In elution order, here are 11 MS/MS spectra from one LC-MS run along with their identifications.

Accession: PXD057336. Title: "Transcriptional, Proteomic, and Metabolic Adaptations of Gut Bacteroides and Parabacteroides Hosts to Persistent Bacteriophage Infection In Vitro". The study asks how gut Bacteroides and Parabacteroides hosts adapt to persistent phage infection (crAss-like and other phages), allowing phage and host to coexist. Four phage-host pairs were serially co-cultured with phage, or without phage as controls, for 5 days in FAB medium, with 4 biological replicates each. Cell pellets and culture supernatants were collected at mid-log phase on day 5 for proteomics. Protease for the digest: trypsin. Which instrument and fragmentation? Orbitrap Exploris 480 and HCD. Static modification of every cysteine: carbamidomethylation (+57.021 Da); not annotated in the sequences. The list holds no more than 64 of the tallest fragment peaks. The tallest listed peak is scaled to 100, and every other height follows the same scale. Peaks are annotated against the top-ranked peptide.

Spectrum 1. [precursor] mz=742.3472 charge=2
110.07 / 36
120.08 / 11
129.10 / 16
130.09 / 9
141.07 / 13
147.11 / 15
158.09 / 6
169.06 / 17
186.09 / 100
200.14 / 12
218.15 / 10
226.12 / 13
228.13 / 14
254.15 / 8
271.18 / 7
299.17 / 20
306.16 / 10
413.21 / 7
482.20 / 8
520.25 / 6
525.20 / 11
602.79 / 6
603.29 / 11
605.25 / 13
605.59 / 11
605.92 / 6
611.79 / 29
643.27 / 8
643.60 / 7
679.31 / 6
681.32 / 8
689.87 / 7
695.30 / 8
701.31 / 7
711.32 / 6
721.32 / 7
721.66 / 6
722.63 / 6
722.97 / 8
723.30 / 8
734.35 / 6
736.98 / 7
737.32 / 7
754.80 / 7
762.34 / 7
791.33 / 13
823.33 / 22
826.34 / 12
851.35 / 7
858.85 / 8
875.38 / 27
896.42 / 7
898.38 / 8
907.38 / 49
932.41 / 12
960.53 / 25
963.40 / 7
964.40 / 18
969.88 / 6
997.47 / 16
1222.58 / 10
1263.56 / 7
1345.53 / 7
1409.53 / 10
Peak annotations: 896.42: y8+; 997.47: y9+; 1222.58: y11+; 611.79: y11++; 158.09: y1-NH3+; 602.79: y11-H2O++; 603.29: y11-NH3++; 120.08: Imm-F
Ranking:
* FNPQTNTGQTYGR: 90%
Modifications: none; Chemical formula: C63H94N20O22; Share of listed intensity explained: 11%; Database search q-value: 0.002; Species: Bacteroides intestinalis
Probably mixed in: ANINPAHVDSEDHMESNM(ox)AK, 3+, precursor 742.66. Ions: 147.11: y1+; 186.09: b2+; 218.15: y2+; 299.17: b3+; 413.21: b4+; 695.30: y6+; 826.34: y7+; 963.40: y8+; 1263.56: b12+; 1409.53: y12+

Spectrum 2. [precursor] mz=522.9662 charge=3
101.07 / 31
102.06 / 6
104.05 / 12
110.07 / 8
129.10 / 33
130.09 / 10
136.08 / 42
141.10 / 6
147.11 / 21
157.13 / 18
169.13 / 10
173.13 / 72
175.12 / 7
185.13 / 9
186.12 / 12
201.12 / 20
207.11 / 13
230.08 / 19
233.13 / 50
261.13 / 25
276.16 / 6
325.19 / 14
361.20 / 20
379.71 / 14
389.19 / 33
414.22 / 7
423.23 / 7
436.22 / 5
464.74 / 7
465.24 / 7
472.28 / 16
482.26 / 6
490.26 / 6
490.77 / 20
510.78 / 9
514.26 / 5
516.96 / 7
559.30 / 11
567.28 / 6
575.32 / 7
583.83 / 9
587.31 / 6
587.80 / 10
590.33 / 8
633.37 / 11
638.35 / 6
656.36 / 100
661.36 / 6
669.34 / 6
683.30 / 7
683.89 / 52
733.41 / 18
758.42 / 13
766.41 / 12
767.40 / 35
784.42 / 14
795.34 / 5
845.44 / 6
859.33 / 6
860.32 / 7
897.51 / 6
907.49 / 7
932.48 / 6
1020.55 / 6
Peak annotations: 147.11: y1+; 583.83: y10++; 633.37: y11++; 683.89: y12++; 201.12: b2+; 129.10: y1-H2O+; 130.09: y1-NH3+; 575.32: y10-NH3++; 173.13: a2+; 516.96: precursor-H2O+++; 101.07: Imm-Q; 102.06: Imm-E; 110.07: Imm-H
Ranking:
* SLTVQEHSKPISIK: 90%
Modifications: none; Chemical formula: C69H119N19O22; Share of listed intensity explained: 29%; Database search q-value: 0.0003
Probably mixed in: M(ox)LQPSPVEK, 2+, precursor 522.77. Ions: 261.13: b2+; 276.16: y2+; 389.19: b3+; 472.28: y4+; 656.36: y6+; 784.42: y7+; 897.51: y8+

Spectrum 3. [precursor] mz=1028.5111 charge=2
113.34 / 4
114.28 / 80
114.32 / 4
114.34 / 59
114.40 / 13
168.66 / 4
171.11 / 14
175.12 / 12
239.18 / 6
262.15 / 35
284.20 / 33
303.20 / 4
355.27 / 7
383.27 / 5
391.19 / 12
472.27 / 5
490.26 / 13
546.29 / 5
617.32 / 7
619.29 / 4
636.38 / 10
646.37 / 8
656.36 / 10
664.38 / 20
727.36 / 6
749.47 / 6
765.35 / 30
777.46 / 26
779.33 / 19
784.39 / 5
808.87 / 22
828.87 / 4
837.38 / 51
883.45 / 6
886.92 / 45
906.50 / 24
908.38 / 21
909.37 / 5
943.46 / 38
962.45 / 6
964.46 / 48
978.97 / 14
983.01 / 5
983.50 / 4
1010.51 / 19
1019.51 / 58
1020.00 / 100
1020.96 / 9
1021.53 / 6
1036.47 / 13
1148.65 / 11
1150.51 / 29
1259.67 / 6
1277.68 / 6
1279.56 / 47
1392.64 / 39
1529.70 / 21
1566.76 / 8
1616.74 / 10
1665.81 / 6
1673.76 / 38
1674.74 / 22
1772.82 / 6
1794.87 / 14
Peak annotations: 175.12: y1+; 262.15: y2+; 391.19: y3+; 490.26: y4+; 779.33: y6+; 908.38: y7+; 1036.47: y8+; 1150.51: y9+; 1279.56: y10+; 1392.64: y11+; 1529.70: y12+; 765.35: y12++; 1616.74: y13+; 808.87: y13++; 1673.76: y14+; 837.38: y14++; 1772.82: y15+; 886.92: y15++; 943.46: y16++; 978.97: y17++; 171.11: b2+; 284.20: b3+; 383.27: b4+; 664.38: b7+; 777.46: b8+; 906.50: b9+; 1148.65: b11+; 1277.68: b12+; 1566.76: b14+; 1665.81: b15+; 1794.87: b16+; 828.87: y14-NH3++; 646.37: b7-H2O+; 1259.67: b12-H2O+; 355.27: a4+; 636.38: a7+; 749.47: a8+; 1019.51: precursor-H2O++; 1020.00: precursor-NH3++
Ranking:
* VALVGSHLENKECEVESR: 99%
Modifications: only the fixed ones; Chemical formula: C85H142N26O31S; Share of listed intensity explained: 72%; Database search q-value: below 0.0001

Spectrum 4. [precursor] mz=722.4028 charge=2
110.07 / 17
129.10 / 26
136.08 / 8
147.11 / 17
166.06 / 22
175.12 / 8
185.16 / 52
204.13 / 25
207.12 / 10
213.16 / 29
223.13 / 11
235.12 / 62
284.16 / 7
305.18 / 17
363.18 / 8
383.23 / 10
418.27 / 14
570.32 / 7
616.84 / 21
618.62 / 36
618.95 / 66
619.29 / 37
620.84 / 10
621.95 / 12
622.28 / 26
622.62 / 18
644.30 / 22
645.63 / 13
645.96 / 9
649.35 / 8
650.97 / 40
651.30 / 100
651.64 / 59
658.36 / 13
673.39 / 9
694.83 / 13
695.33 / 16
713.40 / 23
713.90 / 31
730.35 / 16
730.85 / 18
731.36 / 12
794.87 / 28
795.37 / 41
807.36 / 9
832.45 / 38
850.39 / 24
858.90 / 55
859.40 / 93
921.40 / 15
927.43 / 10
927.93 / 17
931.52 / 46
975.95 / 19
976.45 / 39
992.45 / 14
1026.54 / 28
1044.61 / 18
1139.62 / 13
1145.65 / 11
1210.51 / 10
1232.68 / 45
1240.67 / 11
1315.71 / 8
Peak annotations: 147.11: y1+; 204.13: y2+; 305.18: y3+; 418.27: y4+; 1315.71: y12+; 658.36: y12++; 1026.54: b9+; 1139.62: b10+; 570.32: b10++; 1240.67: b11+; 620.84: b11++; 649.35: b12++; 129.10: y1-H2O+; 713.40: precursor-H2O++; 713.90: precursor-H2O++ iso1
Ranking:
* KGELRPMVDLTGK: 90%
Modifications: none; Chemical formula: C62H110N18O19S; Share of listed intensity explained: 16%; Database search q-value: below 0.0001
Probably mixed in: AYSMANYPAEGDR, 2+, precursor 722.81. Ions: 175.12: y1+; 644.30: y6+; 807.36: y7+; 921.40: y8+; 992.45: y9+; 1210.51: y11+

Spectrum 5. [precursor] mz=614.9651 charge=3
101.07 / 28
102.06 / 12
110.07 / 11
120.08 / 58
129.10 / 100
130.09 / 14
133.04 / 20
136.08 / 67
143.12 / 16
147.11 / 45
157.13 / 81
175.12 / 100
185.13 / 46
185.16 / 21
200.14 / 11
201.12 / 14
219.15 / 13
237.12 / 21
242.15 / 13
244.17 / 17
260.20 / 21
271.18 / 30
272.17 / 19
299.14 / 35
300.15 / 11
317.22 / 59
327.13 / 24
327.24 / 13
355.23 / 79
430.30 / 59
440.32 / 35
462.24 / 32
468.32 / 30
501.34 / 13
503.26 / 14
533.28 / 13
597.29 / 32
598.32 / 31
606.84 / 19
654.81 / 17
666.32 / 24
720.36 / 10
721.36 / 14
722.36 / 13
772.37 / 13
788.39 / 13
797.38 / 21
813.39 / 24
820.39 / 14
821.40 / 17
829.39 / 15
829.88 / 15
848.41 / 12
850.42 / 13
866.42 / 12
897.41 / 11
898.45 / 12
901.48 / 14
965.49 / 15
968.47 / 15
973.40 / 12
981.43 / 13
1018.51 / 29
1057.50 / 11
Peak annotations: 175.12: y1+; 503.26: y4+; 666.32: y5+; 813.39: y6+; 101.07: Imm-Q; 102.06: Imm-E; 120.08: Imm-F; 133.04: Imm-C(cam); 136.08: Imm-Y
Ranking:
* KEGVLQNTCFYQAER: 90%
Modifications: only the fixed ones; Chemical formula: C79H123N23O26S; Share of listed intensity explained: 21%; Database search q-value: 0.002

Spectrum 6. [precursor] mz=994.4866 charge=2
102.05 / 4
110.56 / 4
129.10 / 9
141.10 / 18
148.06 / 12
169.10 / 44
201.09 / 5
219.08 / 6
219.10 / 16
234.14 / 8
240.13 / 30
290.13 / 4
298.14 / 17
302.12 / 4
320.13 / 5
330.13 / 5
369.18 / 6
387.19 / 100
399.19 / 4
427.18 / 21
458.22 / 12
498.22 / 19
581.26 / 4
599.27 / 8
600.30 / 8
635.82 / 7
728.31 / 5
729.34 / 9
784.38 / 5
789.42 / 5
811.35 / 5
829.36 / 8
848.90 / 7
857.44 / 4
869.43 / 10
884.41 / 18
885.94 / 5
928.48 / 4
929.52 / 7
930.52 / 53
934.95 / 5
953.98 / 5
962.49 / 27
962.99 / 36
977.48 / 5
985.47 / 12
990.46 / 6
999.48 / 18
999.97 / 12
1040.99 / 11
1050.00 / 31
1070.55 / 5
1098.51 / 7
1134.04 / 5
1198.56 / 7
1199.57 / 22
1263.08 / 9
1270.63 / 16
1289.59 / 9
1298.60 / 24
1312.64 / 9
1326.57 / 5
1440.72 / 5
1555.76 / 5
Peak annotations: 234.14: y2+; 869.43: y8+; 1098.51: y10+; 1199.57: y11+; 1312.64: y12+; 1440.72: y13+; 1555.76: y14+; 219.08: b2+; 320.13: b3+; 789.42: b7+; 129.10: y1-H2O+; 302.12: b3-H2O+; 962.49: precursor-CH4SO++; 985.47: precursor-H2O++; 962.99: precursor-CH4SO++ iso1
Ranking:
* M(ox)ATIDKLTNDGTYSNLSK: 90%
Modifications: oxidation on M1; Chemical formula: C83H138N22O32S; Share of listed intensity explained: 21%; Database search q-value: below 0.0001
Probably mixed in: KAAEEAEKAAAEAPAEEATETPAEEAPAAE, 3+, precursor 994.79. Ions: 148.06: y1+; 219.10: y2+; 290.13: y3+; 387.19: y4+; 458.22: y5+; 600.30: b6+; 729.34: b7+; 857.44: b8+; 928.48: b9+; 1070.55: b11+; 1270.63: b13+

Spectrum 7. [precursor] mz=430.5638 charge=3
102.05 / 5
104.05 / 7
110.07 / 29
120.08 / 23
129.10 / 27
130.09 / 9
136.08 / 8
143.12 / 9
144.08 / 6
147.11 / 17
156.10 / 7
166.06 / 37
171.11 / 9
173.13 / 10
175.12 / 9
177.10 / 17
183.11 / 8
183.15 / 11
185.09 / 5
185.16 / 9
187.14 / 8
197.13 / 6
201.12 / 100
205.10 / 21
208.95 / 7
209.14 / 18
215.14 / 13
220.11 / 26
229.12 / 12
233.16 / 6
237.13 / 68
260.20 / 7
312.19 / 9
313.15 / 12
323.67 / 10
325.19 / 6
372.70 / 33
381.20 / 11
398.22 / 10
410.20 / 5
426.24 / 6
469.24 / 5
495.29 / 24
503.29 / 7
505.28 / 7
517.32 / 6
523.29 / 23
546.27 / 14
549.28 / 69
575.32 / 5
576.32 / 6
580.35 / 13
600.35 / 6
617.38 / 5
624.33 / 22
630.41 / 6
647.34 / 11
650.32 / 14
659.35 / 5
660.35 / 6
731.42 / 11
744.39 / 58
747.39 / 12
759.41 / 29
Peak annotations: 147.11: y1+; 647.34: y6+; 744.39: y7+; 372.70: y7++; 229.12: b2+; 129.10: y1-H2O+; 130.09: y1-NH3+; 201.12: a2+; 469.24: internal PGDAK; 102.05: Imm-E; 120.08: Imm-F
Ranking:
* DIGFLPGDAKEK: 90%
Modifications: none; Chemical formula: C58H92N14O19; Share of listed intensity explained: 29%; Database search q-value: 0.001

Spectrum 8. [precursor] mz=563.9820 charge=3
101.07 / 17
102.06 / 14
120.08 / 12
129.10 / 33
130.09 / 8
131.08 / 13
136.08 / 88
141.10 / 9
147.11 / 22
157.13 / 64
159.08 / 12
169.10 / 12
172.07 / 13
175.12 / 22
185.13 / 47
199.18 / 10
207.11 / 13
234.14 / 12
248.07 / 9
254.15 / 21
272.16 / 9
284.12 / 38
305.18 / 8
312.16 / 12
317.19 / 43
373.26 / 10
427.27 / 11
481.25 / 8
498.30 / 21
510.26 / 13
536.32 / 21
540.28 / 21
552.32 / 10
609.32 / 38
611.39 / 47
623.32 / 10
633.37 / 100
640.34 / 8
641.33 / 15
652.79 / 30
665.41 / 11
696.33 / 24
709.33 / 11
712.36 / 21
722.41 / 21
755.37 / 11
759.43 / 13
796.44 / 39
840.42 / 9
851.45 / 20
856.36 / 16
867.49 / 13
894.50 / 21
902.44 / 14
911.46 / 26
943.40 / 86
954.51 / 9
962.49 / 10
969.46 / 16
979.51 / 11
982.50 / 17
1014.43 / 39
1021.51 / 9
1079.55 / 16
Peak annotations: 175.12: y1+; 373.26: y3+; 536.32: y4+; 633.37: y5+; 317.19: y5++; 796.44: y6+; 911.46: y7+; 982.50: y8+; 1079.55: y9+; 540.28: y9++; 185.13: b2+; 498.30: b5+; 611.39: b6+; 894.50: b9+; 157.13: a2+; 141.10: internal PA-CO; 169.10: internal PA; 284.12: internal PAD; 427.27: internal LKGQ; 101.07: Imm-Q; 136.08: Imm-Y
Ranking:
* ALKGQIPADYPYVVR: 99%
Modifications: none; Chemical formula: C79H124N20O21; Share of listed intensity explained: 49%; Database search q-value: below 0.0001
Probably mixed in: KGPEQTAQEIGEYLK, 3+, precursor 564.29. Ions: 147.11: y1+; 609.32: y5+; 641.33: b6+; 712.36: b7+; 722.41: y6+; 840.42: b8+; 851.45: y7+; 969.46: b9+; 979.51: y8+

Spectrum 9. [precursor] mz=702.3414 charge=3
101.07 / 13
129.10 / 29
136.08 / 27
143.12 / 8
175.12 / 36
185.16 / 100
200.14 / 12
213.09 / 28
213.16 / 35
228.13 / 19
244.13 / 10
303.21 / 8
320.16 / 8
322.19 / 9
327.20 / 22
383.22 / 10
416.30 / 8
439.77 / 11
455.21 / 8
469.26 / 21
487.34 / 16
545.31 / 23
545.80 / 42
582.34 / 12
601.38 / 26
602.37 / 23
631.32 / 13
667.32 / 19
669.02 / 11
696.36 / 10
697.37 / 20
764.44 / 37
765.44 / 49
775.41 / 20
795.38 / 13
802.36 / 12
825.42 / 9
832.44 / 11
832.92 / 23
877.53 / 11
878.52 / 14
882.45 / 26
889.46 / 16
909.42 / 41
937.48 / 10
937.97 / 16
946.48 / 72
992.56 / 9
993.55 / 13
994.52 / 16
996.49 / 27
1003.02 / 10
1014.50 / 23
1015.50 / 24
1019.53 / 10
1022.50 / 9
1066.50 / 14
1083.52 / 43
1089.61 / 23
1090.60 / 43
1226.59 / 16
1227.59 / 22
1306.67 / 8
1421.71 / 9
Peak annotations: 175.12: y1+; 322.19: y2+; 469.26: y3+; 582.34: y4+; 697.37: y5+; 825.42: y6+; 882.45: y7+; 996.49: y8+; 1083.52: y9+; 667.32: b7+; 795.38: b8+; 909.42: b10+; 455.21: b10++; 1022.50: b11+; 1066.50: y9-NH3+; 228.13: internal GGI; 101.07: Imm-Q
Ranking:
* TNHSGGIQGGISNGQDIFFR: 99%
Modifications: none; Chemical formula: C90H137N29O30; Share of listed intensity explained: 25%; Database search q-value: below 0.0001; Species: Bacteroides intestinalis
Probably mixed in: VINLDKDSEPDIYNAIKR, 3+, precursor 701.71. Ions: 213.16: b2+; 303.21: y2+; 327.20: b3+; 416.30: y3+; 487.34: y4+; 601.38: y5+; 764.44: y6+; 992.56: y8+; 1089.61: y9+; 1226.59: b11+

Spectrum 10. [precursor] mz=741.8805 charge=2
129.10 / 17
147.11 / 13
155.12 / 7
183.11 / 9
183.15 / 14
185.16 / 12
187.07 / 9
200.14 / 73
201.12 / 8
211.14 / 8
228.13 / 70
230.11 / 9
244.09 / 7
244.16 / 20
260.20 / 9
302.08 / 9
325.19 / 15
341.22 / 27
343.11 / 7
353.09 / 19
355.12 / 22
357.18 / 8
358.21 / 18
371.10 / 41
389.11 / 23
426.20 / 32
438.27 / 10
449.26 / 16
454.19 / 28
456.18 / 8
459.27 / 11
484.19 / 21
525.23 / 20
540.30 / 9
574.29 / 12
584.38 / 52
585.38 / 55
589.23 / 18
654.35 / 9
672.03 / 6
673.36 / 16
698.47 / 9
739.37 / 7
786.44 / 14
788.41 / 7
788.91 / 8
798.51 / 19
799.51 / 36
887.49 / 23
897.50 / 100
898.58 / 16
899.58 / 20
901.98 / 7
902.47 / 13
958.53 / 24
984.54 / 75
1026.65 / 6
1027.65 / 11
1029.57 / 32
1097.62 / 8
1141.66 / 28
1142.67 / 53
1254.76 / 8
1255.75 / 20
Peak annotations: 459.27: y4+; 574.29: y5+; 673.36: y6+; 786.44: y7+; 887.49: y8+; 958.53: y9+; 1029.57: y10+; 355.12: b4+; 454.19: b5+; 525.23: b6+; 426.20: a5+
Ranking:
* (pyro)-QGEGVAATIVDLGNR: 99%
Modifications: cyclisation to pyroglutamate on the N-terminus; Chemical formula: C62H103N19O23; Share of listed intensity explained: 17%; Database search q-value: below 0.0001; Species: Bacteroides intestinalis
Probably mixed in: NLIDQVTIPAGVLK, 2+, precursor 740.94. Ions: 147.11: y1+; 228.13: b2+; 260.20: y2+; 341.22: b3+; 584.38: y6+; 798.51: y8+; 897.50: b8+

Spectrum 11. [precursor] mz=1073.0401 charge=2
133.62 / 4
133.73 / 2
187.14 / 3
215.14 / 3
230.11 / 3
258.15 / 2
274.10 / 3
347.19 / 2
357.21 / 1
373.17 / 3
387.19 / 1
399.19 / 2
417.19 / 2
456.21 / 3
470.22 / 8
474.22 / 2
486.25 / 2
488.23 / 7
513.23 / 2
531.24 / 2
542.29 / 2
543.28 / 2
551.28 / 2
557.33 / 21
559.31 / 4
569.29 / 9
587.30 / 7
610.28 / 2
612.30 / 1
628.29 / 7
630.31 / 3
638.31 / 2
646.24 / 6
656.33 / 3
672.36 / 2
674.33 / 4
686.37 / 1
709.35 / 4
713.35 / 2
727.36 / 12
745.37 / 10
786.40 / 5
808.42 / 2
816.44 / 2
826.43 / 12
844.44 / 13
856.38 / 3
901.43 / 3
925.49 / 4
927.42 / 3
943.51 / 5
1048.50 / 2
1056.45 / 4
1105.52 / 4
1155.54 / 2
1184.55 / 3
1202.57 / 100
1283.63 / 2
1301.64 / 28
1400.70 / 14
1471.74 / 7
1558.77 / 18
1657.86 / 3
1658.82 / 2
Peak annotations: 347.19: y3+; 557.33: y5+; 672.36: y6+; 786.40: y7+; 901.43: y8+; 1048.50: y9+; 1105.52: y10+; 1202.57: y11+; 1301.64: y12+; 1400.70: y13+; 1471.74: y14+; 1558.77: y15+; 215.14: b2+; 417.19: b4+; 488.23: b5+; 587.30: b6+; 674.33: b7+; 745.37: b8+; 844.44: b9+; 943.51: b10+; 258.15: y2-H2O+; 1184.55: y11-H2O+; 1283.63: y12-H2O+; 399.19: b4-H2O+; 470.22: b5-H2O+; 569.29: b6-H2O+; 656.33: b7-H2O+; 727.36: b8-H2O+; 826.43: b9-H2O+; 925.49: b10-H2O+; 187.14: a2+; 559.31: a6+; 274.10: internal SDA; 357.21: internal VSAV; 387.19: internal LSDA
Ranking:
* TLSDAVSAVVPGFDNDPIAEK: 99%
Modifications: none; Chemical formula: C94H149N23O34; Share of listed intensity explained: 81%; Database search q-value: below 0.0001; Species: Bacteroides intestinalis